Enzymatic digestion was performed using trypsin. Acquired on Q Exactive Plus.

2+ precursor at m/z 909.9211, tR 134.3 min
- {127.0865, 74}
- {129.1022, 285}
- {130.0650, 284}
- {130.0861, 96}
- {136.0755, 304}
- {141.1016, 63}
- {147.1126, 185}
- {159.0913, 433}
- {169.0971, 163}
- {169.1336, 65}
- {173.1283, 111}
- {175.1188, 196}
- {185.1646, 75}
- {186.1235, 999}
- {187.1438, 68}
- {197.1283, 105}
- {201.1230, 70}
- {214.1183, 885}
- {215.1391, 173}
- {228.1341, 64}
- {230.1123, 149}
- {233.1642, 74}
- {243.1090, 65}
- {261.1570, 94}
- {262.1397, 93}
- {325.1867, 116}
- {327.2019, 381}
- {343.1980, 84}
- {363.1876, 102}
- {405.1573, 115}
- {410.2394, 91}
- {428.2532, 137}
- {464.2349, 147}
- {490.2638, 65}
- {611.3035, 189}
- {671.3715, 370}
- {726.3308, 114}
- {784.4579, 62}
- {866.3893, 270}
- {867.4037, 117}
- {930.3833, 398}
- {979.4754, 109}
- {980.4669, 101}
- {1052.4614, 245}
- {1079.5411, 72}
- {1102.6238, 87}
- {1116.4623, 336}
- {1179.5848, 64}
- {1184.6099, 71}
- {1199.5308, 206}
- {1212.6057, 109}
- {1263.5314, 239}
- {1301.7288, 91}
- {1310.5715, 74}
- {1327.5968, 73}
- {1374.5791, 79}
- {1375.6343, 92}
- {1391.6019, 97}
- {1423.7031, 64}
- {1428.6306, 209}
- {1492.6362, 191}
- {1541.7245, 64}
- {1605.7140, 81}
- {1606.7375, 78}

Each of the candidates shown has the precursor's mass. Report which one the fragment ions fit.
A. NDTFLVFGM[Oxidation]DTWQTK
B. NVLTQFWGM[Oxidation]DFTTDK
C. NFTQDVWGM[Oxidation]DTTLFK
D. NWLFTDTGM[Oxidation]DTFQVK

Choice B (NVLTQFWGM[Oxidation]DFTTDK).

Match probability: 99%
Fragment matches: y(1)-H2O (129.1022); y(1)-NH3 (130.0861); y(1) (147.1126); W immonium (159.0913); a(2) (186.1235); int(LT-CO) (187.1438); int(LT-H2O) (197.1283); b(2) (214.1183); int(LT) (215.1391); int(TQ) (230.1123); y(2) (262.1397); int(LTQ-H2O) (325.1867); b(3) (327.2019); int(LTQ) (343.1980); y(3) (363.1876); b(4)-H2O (410.2394); b(4) (428.2532); y(4) (464.2349); int(LTQF) (490.2638); y(5) (611.3035); y(6) (726.3308); y(8)-CH4SO (866.3893); y(8) (930.3833); y(9)-CH4SO (1052.4614); y(9) (1116.4623); y(10)-CH4SO (1199.5308); y(10) (1263.5314); y(11)-CH4SO (1327.5968); y(11)-NH3 (1374.5791); y(11) (1391.6019); y(12) (1492.6362); y(13)-CH4SO (1541.7245); y(13) (1605.7140)